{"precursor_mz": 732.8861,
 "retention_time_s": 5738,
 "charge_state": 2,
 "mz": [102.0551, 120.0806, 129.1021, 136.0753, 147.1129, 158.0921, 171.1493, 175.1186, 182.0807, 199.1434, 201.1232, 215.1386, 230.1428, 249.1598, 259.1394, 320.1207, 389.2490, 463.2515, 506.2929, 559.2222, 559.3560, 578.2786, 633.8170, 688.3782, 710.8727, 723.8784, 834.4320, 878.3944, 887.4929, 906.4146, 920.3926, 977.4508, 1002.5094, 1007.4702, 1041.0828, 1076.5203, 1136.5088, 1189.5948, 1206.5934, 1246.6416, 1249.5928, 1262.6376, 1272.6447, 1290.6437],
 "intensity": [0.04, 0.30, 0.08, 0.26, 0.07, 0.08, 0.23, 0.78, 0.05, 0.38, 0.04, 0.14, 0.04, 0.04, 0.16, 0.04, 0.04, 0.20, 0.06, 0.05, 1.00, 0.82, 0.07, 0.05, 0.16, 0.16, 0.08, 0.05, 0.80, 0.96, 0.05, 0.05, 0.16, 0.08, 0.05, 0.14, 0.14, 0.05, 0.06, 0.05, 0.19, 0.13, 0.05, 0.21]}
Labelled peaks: 175.12 y1 +R | 389.25 y3 +LT | 559.36 y5 +AV | 887.49 y9 | 1002.51 y10 +D | 633.82 y12^2+ +IE[Cation:Na] | 199.14 b2 +VV | 463.25 b4 +IE[Cation:Na] | 578.28 b5 +D | 906.41 b9 | 977.45 b10 +A | 1076.52 b11 +V | 1189.59 b12 +L | 1290.64 b13 +T | 158.09 y1-17 | 259.14 y2-17 | 1136.51 y11-17 | 1249.59 y12-17 | 1272.64 b13-18 | 171.15 a2 | 723.88 prec-18^2+ | 215.14 internal LT
Best match: VVIEDGVGDAVLTR + a sodium ion in place of a proton (+21.982 Da) (site open) (confidence 90%)

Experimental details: Peptides were produced with trypsin as the protease. The instrument in this experiment was Q Exactive Plus.